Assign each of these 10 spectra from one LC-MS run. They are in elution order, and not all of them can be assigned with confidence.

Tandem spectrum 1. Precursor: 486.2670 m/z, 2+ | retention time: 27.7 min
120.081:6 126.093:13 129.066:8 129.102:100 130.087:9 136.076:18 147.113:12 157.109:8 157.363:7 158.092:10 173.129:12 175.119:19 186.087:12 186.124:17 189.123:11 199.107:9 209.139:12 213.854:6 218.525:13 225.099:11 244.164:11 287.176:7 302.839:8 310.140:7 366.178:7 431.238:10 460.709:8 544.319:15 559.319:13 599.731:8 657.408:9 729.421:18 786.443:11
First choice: GQELIQQR (very strong)
Elemental formula: C40H70N14O14
Monoisotopic mass: 970.5196 Da
Backbone bonds with an ion: 5 of 7
Matched peaks:
| m/z | ion |
|---|---|
| 175.119 | y1+ |
| 544.319 | y4+ |
| 186.087 | b2+ |
| 786.443 | y6+ |
| 158.092 | a2+ |
| 431.238 | y3+ |
| 657.408 | y5+ |
| 157.109 | y1-H2O+ |

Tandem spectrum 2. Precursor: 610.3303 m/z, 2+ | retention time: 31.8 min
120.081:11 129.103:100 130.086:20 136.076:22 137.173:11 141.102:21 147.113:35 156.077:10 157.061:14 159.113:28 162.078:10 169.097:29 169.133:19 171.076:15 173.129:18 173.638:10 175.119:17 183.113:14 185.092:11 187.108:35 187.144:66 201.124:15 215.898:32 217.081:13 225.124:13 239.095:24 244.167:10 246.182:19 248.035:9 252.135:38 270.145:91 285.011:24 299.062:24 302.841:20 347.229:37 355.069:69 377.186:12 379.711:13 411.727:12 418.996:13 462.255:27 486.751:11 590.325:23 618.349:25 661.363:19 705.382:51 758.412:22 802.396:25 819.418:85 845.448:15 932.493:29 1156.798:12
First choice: VSTINSGVDTVK (very strong)
Elemental formula: C51H90N14O20
Monoisotopic mass: 1218.6456 Da
Backbone bonds with an ion: 9 of 11
Matched peaks:
| m/z | ion |
|---|---|
| 129.103 | y1-H2O+ |
| 270.145 | b3-H2O+ |
| 819.418 | y8+ |
| 705.382 | y7+ |
| 347.229 | y3+ |
| 187.108 | b2+ |
| 147.113 | y1+ |
| 169.097 | b2-H2O+ |
| 932.493 | y9+ |
| 159.113 | a2+ |
| 462.255 | y4+ |
| 802.396 | y8-NH3+ |
| 618.349 | y6+ |
| 758.412 | b8+ |
| 130.086 | y1-NH3+ |
| 246.182 | y2+ |
| 173.129 | internal TV-CO |
| 201.124 | internal TV |
| 183.113 | internal TV-H2O |
| 217.081 | internal DT |

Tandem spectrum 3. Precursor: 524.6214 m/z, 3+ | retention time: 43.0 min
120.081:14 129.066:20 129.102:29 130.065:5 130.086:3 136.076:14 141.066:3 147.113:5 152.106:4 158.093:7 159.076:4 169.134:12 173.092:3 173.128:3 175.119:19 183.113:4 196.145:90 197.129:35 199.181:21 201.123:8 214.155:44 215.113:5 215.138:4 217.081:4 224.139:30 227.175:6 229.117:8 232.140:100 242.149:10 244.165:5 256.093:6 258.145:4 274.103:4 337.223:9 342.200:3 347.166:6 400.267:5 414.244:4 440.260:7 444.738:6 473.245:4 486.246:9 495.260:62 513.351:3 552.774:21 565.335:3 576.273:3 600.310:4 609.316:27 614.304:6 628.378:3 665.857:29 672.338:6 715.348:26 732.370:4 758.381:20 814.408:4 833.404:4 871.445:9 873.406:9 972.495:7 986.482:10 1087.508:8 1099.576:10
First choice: QIILDTGVTQRDGR (moderate)
Matched peaks:
| m/z | ion |
|---|---|
| 232.140 | y2+ |
| 495.260 | y9++ |
| 214.155 | a2+ |
| 224.139 | b2-H2O+ |
| 665.857 | y12++ |
| 609.316 | y11++ |
| 715.348 | y6-NH3+ |
| 552.774 | y10++ |
| 199.181 | internal II-CO |
| 175.119 | y1+ |
| 242.149 | b2+ |
| 486.246 | y4-NH3+ |
| 337.223 | b3-H2O+ |
| 871.445 | y8-NH3+ |
| 201.123 | internal VT |
| 1087.508 | y10-NH3+ |
| 229.117 | internal LD |
| 158.093 | y1-NH3+ |
| 347.166 | y3+ |
| 256.093 | internal DTG-H2O |
| 444.738 | y8++ |
| 614.304 | y5-NH3+ |
| 227.175 | internal II |
| 215.113 | y2-NH3+ |
| 274.103 | internal DTG |
| 732.370 | y6+ |
| 183.113 | internal VT-H2O |
| 159.076 | internal TG |
| 217.081 | internal DT |
| 258.145 | internal TGV |
| 600.310 | y11-H2O++ |
| 342.200 | internal ILD |
| 173.128 | internal VT-CO |
| 141.066 | internal TG-H2O |
| 565.335 | b5-H2O+ |

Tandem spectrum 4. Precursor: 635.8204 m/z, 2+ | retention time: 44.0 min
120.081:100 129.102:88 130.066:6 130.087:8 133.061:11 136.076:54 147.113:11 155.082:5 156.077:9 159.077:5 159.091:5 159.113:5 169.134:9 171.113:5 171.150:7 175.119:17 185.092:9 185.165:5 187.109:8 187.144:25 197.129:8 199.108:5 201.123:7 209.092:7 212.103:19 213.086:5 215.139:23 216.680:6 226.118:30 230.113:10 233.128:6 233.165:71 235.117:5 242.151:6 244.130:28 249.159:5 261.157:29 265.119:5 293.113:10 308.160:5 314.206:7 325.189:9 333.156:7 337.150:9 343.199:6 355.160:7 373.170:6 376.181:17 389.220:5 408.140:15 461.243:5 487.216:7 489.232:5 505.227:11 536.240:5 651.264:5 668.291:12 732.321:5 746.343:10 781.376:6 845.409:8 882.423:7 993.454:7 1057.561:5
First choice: FIQTLYEDKN (very strong)
Elemental formula: C58H87N13O19
Monoisotopic mass: 1269.6241 Da
Backbone bonds with an ion: 7 of 9
Matched peaks:
| m/z | ion |
|---|---|
| 120.081 | F immonium |
| 233.165 | a2+ |
| 136.076 | Y immonium |
| 261.157 | b2+ |
| 244.130 | y2-NH3+ |
| 187.144 | internal TL-CO |
| 215.139 | internal TL |
| 212.103 | internal QT-H2O |
| 376.181 | y3+ |
| 408.140 | internal YED |
| 668.291 | y5+ |
| 133.061 | y1+ |
| 505.227 | y4+ |
| 293.113 | internal YE |
| 230.113 | internal QT |
| 325.189 | internal IQT-H2O |
| 197.129 | internal TL-H2O |
| 487.216 | y4-H2O+ |
| 882.423 | y7+ |
| 993.454 | b8-NH3+ |
| 355.160 | internal EDK-H2O |
| 242.151 | internal IQ |
| 373.170 | internal EDK |
| 781.376 | y6+ |
| 343.199 | internal IQT |
| 536.240 | internal YEDK |
| 265.119 | internal YE-CO |
| 389.220 | b3+ |
| 651.264 | y5-NH3+ |

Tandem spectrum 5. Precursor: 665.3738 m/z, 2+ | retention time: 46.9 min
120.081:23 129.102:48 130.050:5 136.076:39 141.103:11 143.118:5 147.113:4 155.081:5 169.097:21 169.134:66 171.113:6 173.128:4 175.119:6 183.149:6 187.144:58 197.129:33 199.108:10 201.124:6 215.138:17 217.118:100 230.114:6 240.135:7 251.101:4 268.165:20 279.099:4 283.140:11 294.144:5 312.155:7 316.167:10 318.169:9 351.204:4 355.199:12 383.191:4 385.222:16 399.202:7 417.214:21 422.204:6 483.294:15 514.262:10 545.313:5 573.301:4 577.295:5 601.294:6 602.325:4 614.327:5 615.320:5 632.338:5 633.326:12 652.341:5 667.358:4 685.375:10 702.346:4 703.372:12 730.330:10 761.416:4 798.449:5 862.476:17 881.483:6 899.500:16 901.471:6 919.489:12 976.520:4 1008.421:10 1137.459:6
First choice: TLPVASKPAFTPT (very strong)
Elemental formula: C62H100N14O18
Monoisotopic mass: 1328.7340 Da
Backbone bonds with an ion: 6 of 12
Matched peaks:
| m/z | ion |
|---|---|
| 217.118 | y2+ |
| 187.144 | a2+ |
| 197.129 | b2-H2O+ |
| 120.081 | F immonium |
| 417.214 | internal PAFT |
| 268.165 | internal PVA |
| 215.138 | b2+ |
| 483.294 | internal PVASK |
| 919.489 | y9+ |
| 633.326 | y6+ |
| 355.199 | internal PVAS |
| 514.262 | internal PAFTP |
| 199.108 | y2-H2O+ |
| 316.167 | internal PAF |
| 318.169 | y3+ |
| 901.471 | y9-H2O+ |
| 615.320 | y6-H2O+ |
| 761.416 | y7+ |

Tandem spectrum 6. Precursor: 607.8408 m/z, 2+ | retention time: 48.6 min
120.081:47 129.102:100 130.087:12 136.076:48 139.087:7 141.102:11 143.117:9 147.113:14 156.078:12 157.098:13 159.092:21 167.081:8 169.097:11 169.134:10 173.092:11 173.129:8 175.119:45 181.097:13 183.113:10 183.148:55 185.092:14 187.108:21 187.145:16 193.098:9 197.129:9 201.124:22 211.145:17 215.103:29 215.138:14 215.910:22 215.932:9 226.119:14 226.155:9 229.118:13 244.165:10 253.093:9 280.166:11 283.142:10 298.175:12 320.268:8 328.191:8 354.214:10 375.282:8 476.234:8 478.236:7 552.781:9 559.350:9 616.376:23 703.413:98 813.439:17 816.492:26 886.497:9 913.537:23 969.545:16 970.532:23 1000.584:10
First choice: VDSPISGASLIR (very strong)
Elemental formula: C52H91N15O18
Monoisotopic mass: 1213.6667 Da
Backbone bonds with an ion: 7 of 11
Matched peaks:
| m/z | ion |
|---|---|
| 703.413 | y7+ |
| 175.119 | y1+ |
| 215.103 | b2+ |
| 816.492 | y8+ |
| 913.537 | y9+ |
| 616.376 | y6+ |
| 187.108 | a2+ |
| 298.175 | internal SPI |
| 280.166 | internal SPI-H2O |
| 1000.584 | y10+ |
| 559.350 | y5+ |

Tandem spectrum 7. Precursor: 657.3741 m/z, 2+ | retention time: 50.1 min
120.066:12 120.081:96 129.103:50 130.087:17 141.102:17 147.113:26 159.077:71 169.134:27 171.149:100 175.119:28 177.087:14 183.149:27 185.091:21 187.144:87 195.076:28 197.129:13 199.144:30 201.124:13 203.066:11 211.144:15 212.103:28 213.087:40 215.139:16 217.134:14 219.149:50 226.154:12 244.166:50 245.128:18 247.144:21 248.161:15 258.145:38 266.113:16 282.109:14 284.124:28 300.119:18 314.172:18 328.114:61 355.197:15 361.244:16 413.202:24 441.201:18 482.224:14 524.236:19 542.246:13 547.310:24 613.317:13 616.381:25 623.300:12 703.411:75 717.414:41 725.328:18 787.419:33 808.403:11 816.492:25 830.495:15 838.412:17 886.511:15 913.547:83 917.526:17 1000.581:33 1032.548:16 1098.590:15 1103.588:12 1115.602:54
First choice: VVDSPISGASLIR (very strong)
Elemental formula: C57H100N16O19
Monoisotopic mass: 1312.7351 Da
Backbone bonds with an ion: 7 of 12
Matched peaks:
| m/z | ion |
|---|---|
| 171.149 | a2+ |
| 913.547 | y9+ |
| 703.411 | y7+ |
| 1115.602 | y11+ |
| 258.145 | internal ISG |
| 1000.581 | y10+ |
| 199.144 | b2+ |
| 175.119 | y1+ |
| 616.381 | y6+ |
| 816.492 | y8+ |
| 413.202 | internal DSPI |
| 300.119 | internal DSP |
| 314.172 | b3+ |
| 355.197 | internal PISG |
| 1098.590 | y11-NH3+ |
| 282.109 | internal DSP-H2O |

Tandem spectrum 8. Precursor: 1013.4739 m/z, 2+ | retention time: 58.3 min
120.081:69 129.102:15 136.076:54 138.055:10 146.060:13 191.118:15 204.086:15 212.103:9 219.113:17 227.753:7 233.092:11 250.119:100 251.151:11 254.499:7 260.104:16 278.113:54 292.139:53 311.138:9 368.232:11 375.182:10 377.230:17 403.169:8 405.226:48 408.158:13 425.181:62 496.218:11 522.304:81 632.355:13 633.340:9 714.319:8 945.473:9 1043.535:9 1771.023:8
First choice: NYFAETEQVM(+15.99)FQPGHIV (strong)
Elemental formula: C92H132N22O28S
Monoisotopic mass: 2024.9302 Da
Backbone bonds with an ion: 6 of 16
Matched peaks:
| m/z | ion |
|---|---|
| 250.119 | a2+ |
| 522.304 | y5+ |
| 120.081 | F immonium |
| 425.181 | b3+ |
| 136.076 | Y immonium |
| 278.113 | b2+ |
| 292.139 | internal PGH |
| 405.226 | internal PGHI |
| 219.113 | internal FA |
| 260.104 | b2-H2O+ |
| 191.118 | internal FA-CO |
| 408.158 | b3-NH3+ |
| 368.232 | y3+ |
| 496.218 | b4+ |
| 251.151 | internal HI |
| 311.138 | internal YF |
| 1043.535 | y9+ |
| 633.340 | y6-NH3+ |

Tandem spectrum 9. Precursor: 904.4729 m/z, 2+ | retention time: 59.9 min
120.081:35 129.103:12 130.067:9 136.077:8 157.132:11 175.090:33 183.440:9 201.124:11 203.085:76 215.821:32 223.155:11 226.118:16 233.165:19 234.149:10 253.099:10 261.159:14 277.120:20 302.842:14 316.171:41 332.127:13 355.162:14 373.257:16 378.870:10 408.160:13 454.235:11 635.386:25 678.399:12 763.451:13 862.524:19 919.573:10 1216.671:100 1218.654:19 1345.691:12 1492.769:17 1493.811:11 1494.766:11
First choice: MAIFEPQEVQYVRVV (very strong)
Elemental formula: C83H130N20O23S
Monoisotopic mass: 1806.9338 Da
Backbone bonds with an ion: 8 of 14
Matched peaks:
| m/z | ion |
|---|---|
| 1216.671 | y10+ |
| 203.085 | b2+ |
| 316.171 | b3+ |
| 120.081 | F immonium |
| 175.090 | a2+ |
| 635.386 | y5+ |
| 277.120 | internal FE |
| 862.524 | y7+ |
| 233.165 | internal IF-CO |
| 1492.769 | y12+ |
| 373.257 | y3+ |
| 226.118 | internal PQ |
| 355.162 | internal EPQ |
| 261.159 | internal IF |
| 763.451 | y6+ |
| 1345.691 | y11+ |
| 136.077 | Y immonium |

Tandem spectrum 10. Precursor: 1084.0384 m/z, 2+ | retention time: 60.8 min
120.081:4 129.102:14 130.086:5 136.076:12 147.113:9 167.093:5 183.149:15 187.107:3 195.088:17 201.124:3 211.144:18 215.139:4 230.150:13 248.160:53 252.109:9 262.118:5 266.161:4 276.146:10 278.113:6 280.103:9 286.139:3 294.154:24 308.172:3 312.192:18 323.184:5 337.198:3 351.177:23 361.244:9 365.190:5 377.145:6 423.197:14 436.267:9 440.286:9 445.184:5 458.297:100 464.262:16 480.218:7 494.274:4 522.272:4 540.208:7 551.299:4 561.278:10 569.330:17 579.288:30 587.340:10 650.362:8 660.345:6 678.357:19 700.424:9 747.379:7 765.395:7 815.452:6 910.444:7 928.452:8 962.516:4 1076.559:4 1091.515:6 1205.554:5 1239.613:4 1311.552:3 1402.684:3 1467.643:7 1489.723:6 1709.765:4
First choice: LGHGVDVSYYNFDIEPLTK (moderate)
Matched peaks:
| m/z | ion |
|---|---|
| 458.297 | y4+ |
| 248.160 | y2+ |
| 579.288 | b6+ |
| 294.154 | internal HGV |
| 351.177 | internal GHGV |
| 678.357 | b7+ |
| 312.192 | internal PLT |
| 211.144 | internal PL |
| 195.088 | internal GH |
| 569.330 | y5-H2O+ |
| 464.262 | b5+ |
| 183.149 | internal PL-CO |
| 129.102 | y1-H2O+ |
| 230.150 | y2-H2O+ |
| 136.076 | Y immonium |
| 587.340 | y5+ |
| 561.278 | b6-H2O+ |
| 440.286 | y4-H2O+ |
| 361.244 | y3+ |
| 700.424 | y6+ |
| 252.109 | internal GHG |
| 147.113 | y1+ |
| 436.267 | a5+ |
| 928.452 | b9+ |
| 650.362 | a7+ |
| 910.444 | b9-H2O+ |
| 1467.643 | b13+ |
| 765.395 | b8+ |
| 540.208 | internal YNFD |
| 747.379 | b8-H2O+ |
| 278.113 | internal YN |
| 1091.515 | b10+ |
| 377.145 | internal NFD |
| 660.345 | b7-H2O+ |
| 815.452 | y7+ |
| 1489.723 | y12+ |
| 262.118 | internal NF |
| 167.093 | internal GH-CO |
| 130.086 | y1-NH3+ |
| 365.190 | b4+ |
| 1205.554 | b11+ |
| 120.081 | F immonium |
| 215.139 | internal LT |
| 962.516 | y8+ |
| 1076.559 | y9+ |
| 1709.765 | b15+ |
| 1402.684 | y11+ |
| 308.172 | b3+ |
| 337.198 | a4+ |
| 187.107 | internal VS |

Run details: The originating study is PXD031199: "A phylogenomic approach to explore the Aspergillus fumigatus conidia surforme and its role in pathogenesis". Trypsin shaving of 1e9 conidia for 5 min at 37 C, filtered, acidified, dried; nanoLC (C18, 90 min gradient) on Q Exactive HF, Top15 DDA, positive mode. Experimental condition: material: conidial surface peptides (trypsin shaving); medium: potato dextrose agar. Digestion: trypsin. MS used: Q Exactive HF.